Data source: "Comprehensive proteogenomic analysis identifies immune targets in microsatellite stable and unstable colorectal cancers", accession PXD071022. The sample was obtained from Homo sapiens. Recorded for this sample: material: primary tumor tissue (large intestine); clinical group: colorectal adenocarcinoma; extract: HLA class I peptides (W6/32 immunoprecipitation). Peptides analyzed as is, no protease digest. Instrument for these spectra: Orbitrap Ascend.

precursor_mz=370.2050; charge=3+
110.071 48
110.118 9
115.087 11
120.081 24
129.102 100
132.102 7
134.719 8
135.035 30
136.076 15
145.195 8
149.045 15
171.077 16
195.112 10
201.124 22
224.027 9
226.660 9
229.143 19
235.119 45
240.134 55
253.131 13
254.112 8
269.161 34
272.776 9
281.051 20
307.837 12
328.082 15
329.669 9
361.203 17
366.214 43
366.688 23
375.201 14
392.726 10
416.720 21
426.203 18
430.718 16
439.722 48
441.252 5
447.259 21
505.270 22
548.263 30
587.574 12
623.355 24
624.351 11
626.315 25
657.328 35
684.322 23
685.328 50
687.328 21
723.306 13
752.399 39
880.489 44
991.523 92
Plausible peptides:
1. VEKEKEPHL (0.99)
Mods: none | Molecular formula: C49H81N13O16 | Error: +0.7 ppm | Matched intensity: 33% | Cleavages seen: 7 of 8 | Protein match: PDZ domain-containing protein 8 (PDZD8, Q8NEN9) | Protein positions: 809-817 | Species: Homo sapiens | Observed mass: 1107.593 Da | Residues the ladder does not order: K5-E6
Matched peaks:
132.102	y1 +L
269.161	y2 +H
366.214	y3 +P
623.355	y5 +KE
752.399	y6 +E
880.489	y7 +K
505.270	y8²⁺ +E
991.523	y8-H2O
235.119	b4-NH3²⁺
201.124	a2
110.071	immonium H